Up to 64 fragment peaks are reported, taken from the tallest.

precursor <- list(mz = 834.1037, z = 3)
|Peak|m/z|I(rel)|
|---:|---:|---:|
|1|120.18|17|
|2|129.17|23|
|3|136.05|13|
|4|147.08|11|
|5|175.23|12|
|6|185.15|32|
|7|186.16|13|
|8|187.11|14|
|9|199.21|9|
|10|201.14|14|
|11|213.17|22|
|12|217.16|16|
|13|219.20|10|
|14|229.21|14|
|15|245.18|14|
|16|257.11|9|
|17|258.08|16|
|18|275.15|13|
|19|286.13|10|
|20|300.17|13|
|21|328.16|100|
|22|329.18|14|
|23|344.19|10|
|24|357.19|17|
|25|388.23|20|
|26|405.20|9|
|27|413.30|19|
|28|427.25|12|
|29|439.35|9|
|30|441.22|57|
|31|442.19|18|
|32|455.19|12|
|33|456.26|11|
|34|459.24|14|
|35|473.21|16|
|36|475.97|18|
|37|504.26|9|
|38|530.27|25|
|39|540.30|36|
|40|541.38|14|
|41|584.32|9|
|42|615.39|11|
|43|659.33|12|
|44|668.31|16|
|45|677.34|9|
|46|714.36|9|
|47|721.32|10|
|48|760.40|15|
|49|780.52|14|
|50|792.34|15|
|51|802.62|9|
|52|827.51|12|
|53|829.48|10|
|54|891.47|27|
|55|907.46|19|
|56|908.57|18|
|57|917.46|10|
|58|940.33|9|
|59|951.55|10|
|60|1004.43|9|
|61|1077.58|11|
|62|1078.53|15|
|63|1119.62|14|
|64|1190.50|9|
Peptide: (ac)-AVDLVQPFVEGLADIVDM(ox)AAIQK
Reliability: 90%
Modified residues: acetylation on the N-terminus and oxidation on M18
Chemical formula: C112H182N26O36S
Calculated monoisotopic mass: 2499.2931 Da
Precursor error: -1.5 ppm
Share of listed intensity explained: 50%
Bonds covered: 16 of 22
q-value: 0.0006
Observed mass: 2499.289 Da
Stretches of unproven order: A1-V2, P7-L12
Annotation:
147.08,y1
275.15,y2
388.23,y3
459.24,y4
530.27,y5
677.34,y6
792.34,y7
891.47,y8
1004.43,y9
1119.62,y10
1190.50,y11
917.46,y17++
213.17,b2
328.16,b3
441.22,b4
540.30,b5
668.31,b6
257.11,y2-H2O
659.33,y6-H2O
185.15,a2
300.17,a3
120.18,imm(F)
442.19,b4 13C
541.38,b5 13C

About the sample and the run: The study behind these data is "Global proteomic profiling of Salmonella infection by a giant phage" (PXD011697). Sample conditions: organism: Salmonella enterica serovar Typhimurium; material: cells; medium: M9CA medium with glucose. The proteins were cleaved with trypsin. Measured on Orbitrap Fusion Lumos. Expect fragment mass errors of up to 0.5 m/z.